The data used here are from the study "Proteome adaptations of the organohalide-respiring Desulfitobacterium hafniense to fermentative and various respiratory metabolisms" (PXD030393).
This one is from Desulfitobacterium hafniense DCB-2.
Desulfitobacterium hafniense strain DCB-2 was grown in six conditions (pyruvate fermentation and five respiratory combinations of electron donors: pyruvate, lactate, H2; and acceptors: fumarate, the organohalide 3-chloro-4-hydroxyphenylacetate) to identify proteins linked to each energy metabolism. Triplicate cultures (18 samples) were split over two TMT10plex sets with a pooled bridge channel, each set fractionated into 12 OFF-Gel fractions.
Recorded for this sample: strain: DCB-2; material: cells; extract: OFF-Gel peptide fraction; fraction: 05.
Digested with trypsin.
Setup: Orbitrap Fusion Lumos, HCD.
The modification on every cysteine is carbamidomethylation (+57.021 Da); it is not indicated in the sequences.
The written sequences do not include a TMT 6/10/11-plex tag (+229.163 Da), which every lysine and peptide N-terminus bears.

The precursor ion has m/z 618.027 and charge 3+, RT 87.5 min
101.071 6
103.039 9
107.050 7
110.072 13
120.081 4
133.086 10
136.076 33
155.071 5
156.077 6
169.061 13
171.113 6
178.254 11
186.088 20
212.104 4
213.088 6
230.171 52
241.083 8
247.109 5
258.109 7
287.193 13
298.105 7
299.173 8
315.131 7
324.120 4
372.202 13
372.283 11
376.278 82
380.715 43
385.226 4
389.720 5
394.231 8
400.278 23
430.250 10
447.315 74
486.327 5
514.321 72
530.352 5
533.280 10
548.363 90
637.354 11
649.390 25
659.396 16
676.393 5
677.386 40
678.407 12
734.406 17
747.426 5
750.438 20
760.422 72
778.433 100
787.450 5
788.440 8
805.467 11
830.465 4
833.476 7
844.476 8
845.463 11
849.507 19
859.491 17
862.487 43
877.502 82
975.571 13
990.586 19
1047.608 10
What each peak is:
y1 376.278
y2 447.315
y3 548.363
y5 805.467
y6 862.487
y7 975.571
b1 287.193
b2 400.278
b3 514.321
b4 677.386
b5 778.433
b6 877.502
b7 990.586
b8 1047.608
y3-H2O 530.352
y4-H2O 659.396
y5-H2O 787.450
y5-NH3 788.440
y5-H2O^2+ 394.231
y6-H2O 844.476
y6-NH3 845.463
b5-H2O 760.422
b6-H2O 859.491
a2 372.283
a3 486.327
a4 649.390
a5 750.438
a6 849.507
int(LG) 171.113
int(GQ) 186.088
int(QE) 258.109
int(LGQ) 299.173
int(GQE) 315.131
immonium Q 101.071
immonium Y 136.076
tag ion 230.171
Possible identities:
1. GINYTVLGQETAK	secure
Modifications: only the fixed ones
Monoisotopic mass: 1851.0508 Da
Explained intensity: 80%
Cleavages seen: 11 of 12
Protein: ABC transporter substrate-binding protein (Dhaf_4553, B8FWQ6)
Residues: 265-277
Species: Desulfitobacterium hafniense
Neutral mass: 1851.059 Da
Cleavage: one end was not made by the enzyme